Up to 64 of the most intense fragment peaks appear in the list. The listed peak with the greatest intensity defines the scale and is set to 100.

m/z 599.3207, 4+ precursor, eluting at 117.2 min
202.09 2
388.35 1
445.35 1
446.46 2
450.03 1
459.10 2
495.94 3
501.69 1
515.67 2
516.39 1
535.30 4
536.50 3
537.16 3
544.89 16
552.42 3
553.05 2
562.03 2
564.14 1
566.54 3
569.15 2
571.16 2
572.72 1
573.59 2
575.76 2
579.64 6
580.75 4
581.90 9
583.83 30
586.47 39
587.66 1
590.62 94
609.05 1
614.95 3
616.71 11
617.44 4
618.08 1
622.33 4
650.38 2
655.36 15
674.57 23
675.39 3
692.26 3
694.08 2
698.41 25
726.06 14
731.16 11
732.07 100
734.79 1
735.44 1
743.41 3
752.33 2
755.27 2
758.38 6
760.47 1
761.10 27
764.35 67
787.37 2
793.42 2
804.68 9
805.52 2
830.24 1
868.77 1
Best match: NSTEVQKFIDELVKIDFPGSK
Confidence: very strong, 99%
Modified residues: none; Formula: C108H172N26O35; Precursor error: +2.4 ppm; Share of listed intensity explained: 46%; Backbone bonds with an ion: 12 of 20; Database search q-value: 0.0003; Source protein: Plasma membrane-associated cation-binding protein 1 (KIW84_014233, A0A9D5BM68); Location: 81-101; Organism: Pisum sativum; Order not shown by the fragments: V5-K7, V13-K14, I15-D16, F17-K21
Assigned peaks:
202.09 2 unknown
388.35 1 unknown
445.35 1 unknown
446.46 2 unknown
450.03 1 unknown
459.10 2 unknown
495.94 3 y9++
501.69 1 unknown
515.67 2 unknown
516.39 1 unknown
535.30 4 y5
536.50 3 unknown
537.16 3 unknown
544.89 16 b14+++
552.42 3 y10++
553.05 2 unknown
562.03 2 unknown
564.14 1 unknown
566.54 3 unknown
569.15 2 unknown
571.16 2 unknown
572.72 1 unknown
573.59 2 unknown
575.76 2 unknown
579.64 6 unknown
580.75 4 unknown
581.90 9 b10++
583.83 30 unknown
586.47 39 unknown
587.66 1 unknown
590.62 94 unknown
609.05 1 unknown
614.95 3 unknown
616.71 11 y11++
617.44 4 unknown
618.08 1 unknown
622.33 4 unknown
650.38 2 unknown
655.36 15 y17+++
674.57 23 y12++
675.39 3 unknown
692.26 3 unknown
694.08 2 unknown
698.41 25 y18+++
726.06 14 y19-H2O+++ or y19-NH3+++
731.16 11 y13++
732.07 100 y19+++
734.79 1 unknown
735.44 1 unknown
743.41 3 unknown
752.33 2 unknown
755.27 2 unknown
758.38 6 unknown
760.47 1 unknown
761.10 27 y20+++
764.35 67 unknown
787.37 2 b7
793.42 2 unknown
804.68 9 y14++
805.52 2 unknown
830.24 1 unknown
868.77 1 unknown

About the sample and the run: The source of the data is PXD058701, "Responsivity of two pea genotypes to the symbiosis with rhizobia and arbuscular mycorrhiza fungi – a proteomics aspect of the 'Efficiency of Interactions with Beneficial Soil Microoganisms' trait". The sample analysed here came from Lathyrus oleraceus. Sample details: strain: k-3358 (low responsive); material: root; treatment: non-inoculated control; time: 4 weeks growth; medium: non-sterile soil. The sample was digested using trypsin. Acquisition: CID on LTQ Orbitrap. Low-resolution MS/MS; allow 0.5 m/z on fragment masses.